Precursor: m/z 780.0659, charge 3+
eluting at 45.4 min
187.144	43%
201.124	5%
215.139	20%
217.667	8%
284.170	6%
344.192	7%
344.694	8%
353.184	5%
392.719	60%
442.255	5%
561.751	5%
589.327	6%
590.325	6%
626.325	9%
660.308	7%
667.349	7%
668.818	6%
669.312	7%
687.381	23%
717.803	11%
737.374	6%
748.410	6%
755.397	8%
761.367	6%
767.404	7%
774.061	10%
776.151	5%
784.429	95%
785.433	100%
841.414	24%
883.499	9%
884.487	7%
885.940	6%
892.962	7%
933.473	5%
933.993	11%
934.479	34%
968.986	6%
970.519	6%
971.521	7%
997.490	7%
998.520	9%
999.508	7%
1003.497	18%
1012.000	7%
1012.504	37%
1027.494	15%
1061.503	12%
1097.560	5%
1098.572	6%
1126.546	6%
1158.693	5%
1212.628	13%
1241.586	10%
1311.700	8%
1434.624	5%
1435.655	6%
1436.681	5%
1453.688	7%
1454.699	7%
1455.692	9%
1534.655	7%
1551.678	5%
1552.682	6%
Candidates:
- RSPVADSAGWVDVDKETLQHK | almost certain, 99%
PTMs: none | Elemental formula: C101H160N30O34 | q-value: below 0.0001 | From protein: Sulfide:quinone oxidoreductase, mitochondrial (Sqor, Q9R112) | Protein positions: 306-326 | Neutral mass: 2337.176 Da | Order taken from the database: R1-P3, V4-D6, S7-G9, E16-Q19, H20-K21
Interpreted peaks:
187.144	43% "n/a"
201.124	5% "n/a"
215.139	20% "n/a"
217.667	8% "n/a"
284.170	6% "y2"
344.192	7% "n/a"
344.694	8% "n/a"
353.184	5% "n/a"
392.719	60% "n/a"
442.255	5% "y7++"
561.751	5% "n/a"
589.327	6% "n/a"
590.325	6% "n/a"
626.325	9% "b6"
660.308	7% "n/a"
667.349	7% "n/a"
668.818	6% "n/a"
669.312	7% "n/a"
687.381	23% "n/a"
717.803	11% "n/a"
737.374	6% "n/a"
748.410	6% "n/a"
755.397	8% "y6"
761.367	6% "n/a"
767.404	7% "n/a"
774.061	10% "p-H2O+++"
776.151	5% "n/a"
784.429	95% "n/a"
785.433	100% "n/a"
841.414	24% "b9"
883.499	9% "y7"
884.487	7% "n/a"
885.940	6% "n/a"
892.962	7% "n/a"
933.473	5% "n/a"
933.993	11% "n/a"
934.479	34% "n/a"
968.986	6% "n/a"
970.519	6% "n/a"
971.521	7% "n/a"
997.490	7% "n/a"
998.520	9% "y8"
999.508	7% "y18++"
1003.497	18% "n/a"
1012.000	7% "n/a"
1012.504	37% "n/a"
1027.494	15% "b10"
1061.503	12% "n/a"
1097.560	5% "n/a"
1098.572	6% "a11"
1126.546	6% "b11"
1158.693	5% "n/a"
1212.628	13% "y10"
1241.586	10% "b12"
1311.700	8% "y11"
1434.624	5% "n/a"
1435.655	6% "n/a"
1436.681	5% "n/a"
1453.688	7% "n/a"
1454.699	7% "n/a"
1455.692	9% "b14"
1534.655	7% "n/a"
1551.678	5% "n/a"
1552.682	6% "n/a"

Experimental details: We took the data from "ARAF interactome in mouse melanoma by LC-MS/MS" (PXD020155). The biological source of the sample is Mus musculus. The sample: strain: NRAS-mutated mouse melanoma cells; material: cultured melanoma cells; medium: HAM F-12 with 10% fetal bovine serum; extract: anti-ARAF immunoprecipitation, on-bead tryptic digest. Proteolytic enzyme: trypsin. The mass spectrometer used was Q Exactive HF-X, with HCD as the fragmentation method.